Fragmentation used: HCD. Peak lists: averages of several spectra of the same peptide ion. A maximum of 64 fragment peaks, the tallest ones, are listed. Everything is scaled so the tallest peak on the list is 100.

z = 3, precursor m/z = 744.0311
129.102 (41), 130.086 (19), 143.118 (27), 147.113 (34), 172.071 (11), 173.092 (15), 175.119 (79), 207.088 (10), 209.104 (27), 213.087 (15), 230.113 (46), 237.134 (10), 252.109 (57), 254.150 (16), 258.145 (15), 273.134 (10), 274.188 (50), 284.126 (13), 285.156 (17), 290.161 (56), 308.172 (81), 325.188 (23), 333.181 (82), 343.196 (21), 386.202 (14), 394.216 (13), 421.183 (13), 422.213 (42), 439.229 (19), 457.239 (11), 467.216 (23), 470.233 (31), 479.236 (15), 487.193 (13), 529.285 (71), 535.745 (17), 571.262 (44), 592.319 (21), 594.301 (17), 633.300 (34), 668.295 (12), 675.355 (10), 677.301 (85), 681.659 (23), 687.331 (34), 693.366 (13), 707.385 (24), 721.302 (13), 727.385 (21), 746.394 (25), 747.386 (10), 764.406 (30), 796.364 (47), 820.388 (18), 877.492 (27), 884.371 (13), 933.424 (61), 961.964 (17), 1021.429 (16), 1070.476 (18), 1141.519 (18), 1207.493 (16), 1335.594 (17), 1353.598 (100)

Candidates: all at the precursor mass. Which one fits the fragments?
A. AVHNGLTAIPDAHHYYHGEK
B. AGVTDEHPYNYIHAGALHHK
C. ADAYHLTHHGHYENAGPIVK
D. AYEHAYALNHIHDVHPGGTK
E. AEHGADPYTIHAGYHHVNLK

Answer: A, AVHNGLTAIPDAHHYYHGEK. The b and y ion matches total 21 for A, 1 for B, 2 for C, 1 for D and 2 for E.

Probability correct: 0.99
Ions assigned: 147.113 [y1] | 333.181 [y3] | 470.233 [y4] | 633.300 [y5] | 796.364 [y6] | 933.424 [y7] | 467.216 [y7++] | 1070.476 [y8] | 535.745 [y8++] | 1141.519 [y9] | 571.262 [y9++] | 1353.598 [y11] | 677.301 [y11++] | 961.964 [y17++] | 687.331 [y18+++] | 308.172 [b3] | 422.213 [b4] | 479.236 [b5] | 592.319 [b6] | 693.366 [b7] | 764.406 [b8] | 877.492 [b9] | 129.102 [y1-H2O] | 130.086 [y1-NH3] | 258.145 [y2-H2O] | 1335.594 [y11-H2O] | 668.295 [y11-H2O++] | 290.161 [b3-H2O] | 675.355 [b7-H2O] | 746.394 [b8-H2O] | 747.386 [b8-NH3] | 143.118 [a2] | 394.216 [a4] | 172.071 [int. NG] | 173.092 [int. TA] | 209.104 [int. AH] | 213.087 [int. PD] | 237.134 [int. VH] | 252.109 [int. HN] | 284.126 [int. PDA] | 285.156 [int. NGL] | 343.196 [int. GLTA] | 386.202 [int. NGLT] | 421.183 [int. PDAH] | 487.193 [int. YHGE] | 721.302 [int. PDAHHY]